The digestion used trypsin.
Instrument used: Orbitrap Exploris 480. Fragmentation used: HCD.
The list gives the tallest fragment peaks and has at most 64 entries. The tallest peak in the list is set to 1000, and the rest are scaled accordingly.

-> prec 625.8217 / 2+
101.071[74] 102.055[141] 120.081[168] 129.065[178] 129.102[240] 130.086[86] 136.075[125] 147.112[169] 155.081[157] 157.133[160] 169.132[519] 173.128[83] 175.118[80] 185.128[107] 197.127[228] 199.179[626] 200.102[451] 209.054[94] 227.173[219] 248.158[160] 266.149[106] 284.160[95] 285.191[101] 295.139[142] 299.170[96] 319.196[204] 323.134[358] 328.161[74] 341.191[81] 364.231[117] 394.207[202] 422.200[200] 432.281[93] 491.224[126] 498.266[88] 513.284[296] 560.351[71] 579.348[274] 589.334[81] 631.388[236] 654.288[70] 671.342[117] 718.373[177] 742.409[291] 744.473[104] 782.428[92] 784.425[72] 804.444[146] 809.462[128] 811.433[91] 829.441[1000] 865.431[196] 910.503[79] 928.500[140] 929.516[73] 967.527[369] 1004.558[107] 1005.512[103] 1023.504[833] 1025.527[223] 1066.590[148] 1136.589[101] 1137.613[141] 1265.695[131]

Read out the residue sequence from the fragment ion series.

For the precursor at m/z 625.8217 in charge state 2+, the neutral mass is 1249.629 Da.

y ladder, read from the C-terminal end, beginning with water plus a proton (19.018):
y1 147.112: +128.094 = K
y2 248.158: +101.046 = T
y3 319.196: +71.038 = A
y4 432.281: +113.085 = L/I
y5 579.348: +147.067 = F
y6 742.409: +163.061 = Y
y7 829.441: +87.032 = S
y8 928.500: +99.059 = V
Final y -> MH+: 322.14 = an open gap

For the b series, read from the N-terminus and start from a proton (1.007):
b 323.134: +322.127 = an open gap
b 422.200: +99.066 = V

These singly charged ions give only part of the sequence: [gap 322.127]VSYFLATK. Any L could be I.

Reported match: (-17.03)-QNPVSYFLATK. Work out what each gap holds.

- (-17.03)-QNP: calculated 322.128, observed 322.127
Calculated mass 1249.634 Da; observed 1249.629 Da.

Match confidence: 0.99
Peak assignments: Q immonium (101.071), F immonium (120.081), y1-H2O (129.102), y1-NH3 (130.086), Y immonium (136.075), y1 (147.112), b2-NH3 (209.054), y2 (248.158), int. PVS-H2O (266.149), int. PVS (284.160), a3 (295.139), y3 (319.196), b3 (323.134), a4 (394.207), b4 (422.200), y4 (432.281), b5-H2O (491.224), y9++ (513.284), y5 (579.348), b6-H2O (654.288), y6 (742.409), y7-H2O (811.433), y7 (829.441), y8-H2O (910.503), y8 (928.500)
Likely co-fragmented peptide: GAAIGAAVGAAVGTGAGVAIGHK (3+, m/z 626.02): b2 (129.065), b3 (200.102), y3 (341.191), y9 (809.462), y11 (967.527), y12 (1066.590), y15 (1265.695)